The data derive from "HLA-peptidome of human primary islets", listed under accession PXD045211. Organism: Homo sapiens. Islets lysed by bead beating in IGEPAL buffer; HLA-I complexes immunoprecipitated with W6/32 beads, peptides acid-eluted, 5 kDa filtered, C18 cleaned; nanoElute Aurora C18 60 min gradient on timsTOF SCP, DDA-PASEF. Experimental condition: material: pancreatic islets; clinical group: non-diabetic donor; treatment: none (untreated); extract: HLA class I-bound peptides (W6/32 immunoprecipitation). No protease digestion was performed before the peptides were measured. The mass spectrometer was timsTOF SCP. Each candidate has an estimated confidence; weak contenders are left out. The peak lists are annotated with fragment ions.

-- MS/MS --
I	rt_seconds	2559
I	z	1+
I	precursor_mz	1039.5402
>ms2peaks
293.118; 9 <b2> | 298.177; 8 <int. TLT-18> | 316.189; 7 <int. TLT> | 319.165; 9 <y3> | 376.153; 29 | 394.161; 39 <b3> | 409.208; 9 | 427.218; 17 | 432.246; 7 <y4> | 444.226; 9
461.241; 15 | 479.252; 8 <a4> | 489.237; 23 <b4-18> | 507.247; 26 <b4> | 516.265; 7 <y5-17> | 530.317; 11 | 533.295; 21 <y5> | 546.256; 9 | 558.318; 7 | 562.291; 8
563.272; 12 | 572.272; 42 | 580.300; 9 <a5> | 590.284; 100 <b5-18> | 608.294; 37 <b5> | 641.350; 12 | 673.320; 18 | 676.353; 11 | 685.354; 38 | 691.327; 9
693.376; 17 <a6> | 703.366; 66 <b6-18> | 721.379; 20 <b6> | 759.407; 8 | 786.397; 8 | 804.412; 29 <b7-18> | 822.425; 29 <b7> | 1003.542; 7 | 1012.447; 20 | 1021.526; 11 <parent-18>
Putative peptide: YETLTITQA
Match probability: 0.99
Other possibilities: none close
Modifications: none
Formula: C46H74N10O17
Residues whose order the peaks leave open: Y1-E2, Q8-A9